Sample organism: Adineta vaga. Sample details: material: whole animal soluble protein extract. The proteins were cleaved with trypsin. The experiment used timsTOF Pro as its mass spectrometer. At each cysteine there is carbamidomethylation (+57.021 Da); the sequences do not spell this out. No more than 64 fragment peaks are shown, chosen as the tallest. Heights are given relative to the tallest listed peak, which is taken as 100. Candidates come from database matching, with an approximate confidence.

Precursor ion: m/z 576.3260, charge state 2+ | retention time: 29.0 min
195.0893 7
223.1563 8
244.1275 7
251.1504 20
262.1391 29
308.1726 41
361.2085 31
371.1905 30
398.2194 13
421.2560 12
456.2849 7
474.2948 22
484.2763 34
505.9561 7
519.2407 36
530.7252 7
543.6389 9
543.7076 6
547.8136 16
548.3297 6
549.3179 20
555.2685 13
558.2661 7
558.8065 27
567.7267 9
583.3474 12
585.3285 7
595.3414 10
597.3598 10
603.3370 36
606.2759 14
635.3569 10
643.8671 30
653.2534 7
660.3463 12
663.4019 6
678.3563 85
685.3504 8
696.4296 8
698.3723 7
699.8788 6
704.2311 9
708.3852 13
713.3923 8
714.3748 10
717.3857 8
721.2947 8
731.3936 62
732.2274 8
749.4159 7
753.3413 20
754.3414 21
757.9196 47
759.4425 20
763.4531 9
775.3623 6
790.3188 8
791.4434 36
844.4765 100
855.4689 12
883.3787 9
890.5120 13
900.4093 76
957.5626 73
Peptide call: GHLIQEIVDK, probability 65%; alternatively GHIIQEIVDK, probability 35%
Neutral mass: 1150.637 Da
What each peak is, assuming the first:
195.0893 7 b2
223.1563 8 HL-CO internal
244.1275 7 y2-H2O
251.1504 20 HL internal
262.1391 29 y2
308.1726 41 b3
361.2085 31 y3
371.1905 30 IQE internal
398.2194 13 ?
421.2560 12 b4
456.2849 7 y4-H2O
474.2948 22 y4
484.2763 34 LIQE internal
505.9561 7 ?
519.2407 36 ?
530.7252 7 ?
543.6389 9 ?
543.7076 6 ?
547.8136 16 y9++
548.3297 6 ?
549.3179 20 b5
555.2685 13 ?
558.2661 7 ?
558.8065 27 ?
567.7267 9 ?
583.3474 12 ?
585.3285 7 y5-H2O
595.3414 10 ?
597.3598 10 ?
603.3370 36 y5
606.2759 14 ?
635.3569 10 ?
643.8671 30 ?
653.2534 7 ?
660.3463 12 b6-H2O
663.4019 6 ?
678.3563 85 b6
685.3504 8 ?
696.4296 8 ?
698.3723 7 ?
699.8788 6 ?
704.2311 9 ?
708.3852 13 ?
713.3923 8 y6-H2O
714.3748 10 y6-NH3
717.3857 8 ?
721.2947 8 ?
731.3936 62 y6
732.2274 8 ?
749.4159 7 ?
753.3413 20 ?
754.3414 21 ?
757.9196 47 ?
759.4425 20 ?
763.4531 9 ?
775.3623 6 ?
790.3188 8 ?
791.4434 36 b7
844.4765 100 y7
855.4689 12 ?
883.3787 9 ?
890.5120 13 b8
900.4093 76 ?
957.5626 73 y8